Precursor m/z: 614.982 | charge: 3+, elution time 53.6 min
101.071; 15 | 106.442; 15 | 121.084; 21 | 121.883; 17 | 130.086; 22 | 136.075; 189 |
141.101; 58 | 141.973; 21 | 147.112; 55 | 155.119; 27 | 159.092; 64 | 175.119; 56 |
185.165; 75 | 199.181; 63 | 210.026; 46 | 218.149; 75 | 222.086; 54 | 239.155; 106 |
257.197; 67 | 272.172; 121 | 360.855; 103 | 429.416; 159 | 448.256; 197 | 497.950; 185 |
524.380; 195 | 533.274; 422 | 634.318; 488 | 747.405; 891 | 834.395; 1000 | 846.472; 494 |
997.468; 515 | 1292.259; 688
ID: KAQTEEFYVITWEAK
Probability: 99%
Chemical formula: C86H127N19O26 | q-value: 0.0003 | Species: Chlamydomonas reinhardtii | Order not shown by the fragments: K1-F7, W12-E13
Peak identities: 101.07 = immonium Q, 130.09 = y1-NH3, 136.08 = immonium Y, 147.11 = y1, 159.09 = immonium W, 218.15 = y2, 533.27 = y4, 634.32 = y5, 747.41 = y6, 834.40 = b7, 846.47 = y7, 997.47 = b8

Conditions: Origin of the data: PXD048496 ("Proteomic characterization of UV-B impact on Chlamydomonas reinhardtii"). The origin of the sample is Chlamydomonas reinhardtii. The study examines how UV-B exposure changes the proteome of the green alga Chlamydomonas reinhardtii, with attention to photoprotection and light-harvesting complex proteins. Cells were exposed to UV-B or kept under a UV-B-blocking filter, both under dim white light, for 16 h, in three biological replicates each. Recorded for this sample: material: cells, membrane-enriched pellet; treatment: control (UV-B blocked); time: 16 h; medium: High Salt Medium. Protein digestion was performed with trypsin. For these measurements the instrument was Q Exactive HF.